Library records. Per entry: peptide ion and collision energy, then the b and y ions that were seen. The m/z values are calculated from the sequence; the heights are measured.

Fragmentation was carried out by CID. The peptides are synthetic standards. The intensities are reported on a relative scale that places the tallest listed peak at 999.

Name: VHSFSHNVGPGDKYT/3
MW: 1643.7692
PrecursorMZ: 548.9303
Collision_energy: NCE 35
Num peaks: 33
237.13 190 b2
283.13 60 y2
292.14 10 y5^2
324.17 20 b3
340.67 90 y6^2
348.17 40 b6^2
369.18 30 y7^2
405.19 330 b7^2
411.22 30 y3
418.71 20 y8^2
454.72 290 b8^2
471.24 50 b4
475.73 70 y9^2
483.23 260 b9^2
526.25 40 y4
531.76 200 b10^2
560.27 80 b11^2
583.27 40 y5
587.78 50 y11^2
617.78 50 b12^2
661.31 80 y12^2
680.33 220 y6
681.83 160 b13^2
695.33 90 b6
704.83 999 y13^2
737.35 470 y7
763.36 160 b14^2
773.36 20 y14^2
809.37 20 b7
836.41 80 y8
908.44 30 b8
950.46 30 y9
965.46 30 b9

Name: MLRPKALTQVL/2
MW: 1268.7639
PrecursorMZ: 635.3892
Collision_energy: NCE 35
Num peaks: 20
231.17 80 y2
245.13 30 b2
359.23 30 y3
386.75 10 y7^2
401.23 430 b3
456.28 10 b8^2
460.28 60 y4
498.29 70 b4
513.33 80 y9^2
520.31 210 b9^2
569.87 999 y10^2
573.36 60 y5
626.38 549 b5
644.40 20 y6
697.42 60 b6
810.50 250 b7
869.55 110 y8
911.55 150 b8
1025.65 30 y9
1039.61 50 b9

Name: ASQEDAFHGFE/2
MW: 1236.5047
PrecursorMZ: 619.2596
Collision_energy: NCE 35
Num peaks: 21
287.14 44 b3
295.13 22 y2
352.15 33 y3
416.18 133 b4
443.69 22 b8^2
472.20 44 b9^2
489.21 244 y4
531.20 555 b5
540.23 999 y9^2
545.73 466 b10^2
583.74 422 y10^2
602.24 155 b6
636.28 300 y5
707.31 311 y6
749.31 122 b7
822.34 555 y7
886.37 133 b8
943.39 67 b9
951.38 633 y8
1079.44 89 y9
1090.46 477 b10

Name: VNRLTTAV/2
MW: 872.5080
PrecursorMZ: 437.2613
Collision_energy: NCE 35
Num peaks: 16
189.12 210 y2
214.12 30 b2
242.16 40 b4^2
290.17 190 y3
343.20 30 b6^2
370.22 679 b3
378.72 999 b7^2
387.73 190 y7^2
391.22 90 y4
483.30 160 b4
504.30 60 y5
584.35 420 b5
660.40 100 y6
685.40 390 b6
756.44 729 b7
774.45 70 y7

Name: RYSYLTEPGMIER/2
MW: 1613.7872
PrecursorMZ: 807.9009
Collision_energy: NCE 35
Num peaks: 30
304.16 10 y2
320.17 10 b2
351.68 20 y6^2
407.20 20 b3
416.21 20 y7^2
417.25 30 y3
457.22 90 b7^2
505.75 40 b8^2
534.26 50 b9^2
548.29 80 y4
570.27 30 b4
599.78 20 b10^2
604.80 40 y10^2
605.31 60 y5
648.32 20 y11^2
683.35 50 b5
702.36 999 y6
720.85 40 b12^2
729.85 30 y12^2
784.40 130 b6
913.44 849 b7
932.45 100 y8
1045.53 40 y9
1067.52 30 b9
1198.56 90 b10
1208.60 20 y10
1295.63 60 y11
1311.64 60 b11
1440.68 180 b12
1458.69 140 y12

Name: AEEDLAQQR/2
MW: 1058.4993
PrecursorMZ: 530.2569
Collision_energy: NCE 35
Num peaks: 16
175.12 90 y1
201.09 490 b2
303.18 470 y2
330.13 170 b3
430.22 270 y7^2
431.24 789 y3
445.16 210 b4
494.74 80 y8^2
502.27 999 y4
558.24 410 b5
615.36 320 y5
629.28 430 b6
730.38 420 y6
757.34 190 b7
859.43 629 y7
885.39 130 b8

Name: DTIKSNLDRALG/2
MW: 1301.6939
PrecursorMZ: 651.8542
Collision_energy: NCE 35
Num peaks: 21
217.08 30 b2
330.17 30 b3
416.26 200 y4
458.26 30 b4
487.27 300 y9^2
522.28 90 b9^2
531.29 110 y5
543.82 300 y10^2
545.29 50 b5
557.80 150 b10^2
594.34 480 y11^2
614.34 519 b11^2
644.37 170 y6
758.42 200 y7
772.42 40 b7
845.45 999 y8
887.45 110 b8
973.54 230 y9
1043.55 20 b9
1086.63 30 y10
1114.59 10 b10

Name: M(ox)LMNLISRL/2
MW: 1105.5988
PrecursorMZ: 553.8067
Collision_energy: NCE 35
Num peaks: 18
244.66 100 y4^2
261.13 110 b2
288.20 50 y2
358.23 10 y6^2
375.24 260 y3
392.17 160 b3
423.75 749 y7^2
480.29 70 y8^2
488.32 999 y4
506.21 80 b4
601.40 80 y5
619.29 140 b5
715.45 250 y6
732.38 90 b6
819.41 20 b7
846.49 210 y7
959.57 10 y8
975.51 100 b8